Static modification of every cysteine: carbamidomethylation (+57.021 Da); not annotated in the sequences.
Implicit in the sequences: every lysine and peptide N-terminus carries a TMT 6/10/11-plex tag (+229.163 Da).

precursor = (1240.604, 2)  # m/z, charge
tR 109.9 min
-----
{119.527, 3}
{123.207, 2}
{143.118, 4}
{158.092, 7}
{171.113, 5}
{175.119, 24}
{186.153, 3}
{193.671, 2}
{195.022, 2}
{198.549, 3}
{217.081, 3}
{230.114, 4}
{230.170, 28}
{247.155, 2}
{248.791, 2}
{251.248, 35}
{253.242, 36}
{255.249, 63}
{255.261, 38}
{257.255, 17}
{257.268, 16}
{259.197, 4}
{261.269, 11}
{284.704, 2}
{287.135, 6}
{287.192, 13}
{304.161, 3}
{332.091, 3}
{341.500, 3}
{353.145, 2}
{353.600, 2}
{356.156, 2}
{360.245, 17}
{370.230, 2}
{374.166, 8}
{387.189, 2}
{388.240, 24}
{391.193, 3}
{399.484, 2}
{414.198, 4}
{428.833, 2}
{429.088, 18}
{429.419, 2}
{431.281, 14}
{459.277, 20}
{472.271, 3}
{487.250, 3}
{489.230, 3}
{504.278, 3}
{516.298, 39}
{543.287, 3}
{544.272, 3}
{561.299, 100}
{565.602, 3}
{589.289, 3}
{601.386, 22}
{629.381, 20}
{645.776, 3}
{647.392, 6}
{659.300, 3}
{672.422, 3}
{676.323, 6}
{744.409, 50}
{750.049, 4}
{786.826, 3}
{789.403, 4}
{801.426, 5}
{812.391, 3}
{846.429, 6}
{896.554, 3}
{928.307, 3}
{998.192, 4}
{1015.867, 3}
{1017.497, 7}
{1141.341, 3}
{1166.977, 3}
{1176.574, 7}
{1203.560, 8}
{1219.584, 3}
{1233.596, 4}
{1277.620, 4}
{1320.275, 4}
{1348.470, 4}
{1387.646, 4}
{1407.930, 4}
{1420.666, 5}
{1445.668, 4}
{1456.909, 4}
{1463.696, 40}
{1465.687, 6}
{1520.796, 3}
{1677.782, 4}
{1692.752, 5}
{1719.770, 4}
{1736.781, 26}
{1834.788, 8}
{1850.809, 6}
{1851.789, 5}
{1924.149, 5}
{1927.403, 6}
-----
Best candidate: GTAGLN[Deamidated]GTDGETTTQGLDGLSER
ID confidence: almost certain, 99%
Mods: deamidation on N6
Formula: C97[13C]4H167N28[15N]O43
Matched intensity: 60%
Assigned peaks:
143.118 → internal GL-CO
158.092 → y1-NH3
171.113 → internal GL
175.119 → y1
217.081 → internal TD
230.114 → internal TQ
230.170 → intact tag
259.197 → a1
287.135 → y2-NH3
287.192 → b1
304.161 → y2
360.245 → a2
370.230 → b2-H2O
374.166 → y3-NH3
387.189 → internal LN[Deamidated]GT
388.240 → b2
391.193 → y3
414.198 → internal QGLD
431.281 → a3
459.277 → b3
487.250 → y4-NH3
504.278 → y4
516.298 → b4
543.287 → y5-H2O
544.272 → y5-NH3
561.299 → y5
601.386 → a5
629.381 → b5
659.300 → y6-NH3
676.323 → y6
744.409 → b6
789.403 → y7
801.426 → b7
846.429 → y8
1017.497 → b9
1176.574 → y11
1203.560 → b11
1277.620 → y12
1387.646 → b13-H2O
1445.668 → y14-H2O
1463.696 → y14
1719.770 → y17-NH3
1736.781 → y17
1834.788 → y18-NH3
1851.789 → y18

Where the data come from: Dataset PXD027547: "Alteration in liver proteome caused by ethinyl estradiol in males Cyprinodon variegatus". The specimen is from Cyprinodon variegatus. Experimental condition: run type: fraction series; material: liver; sex: male; TMT mix: 5 ethinyl estradiol 100 ng/L pools and 5 solvent control (DMSO) pools; time: 7 days exposure. Digested with trypsin. The measurements were made on LTQ Orbitrap Elite.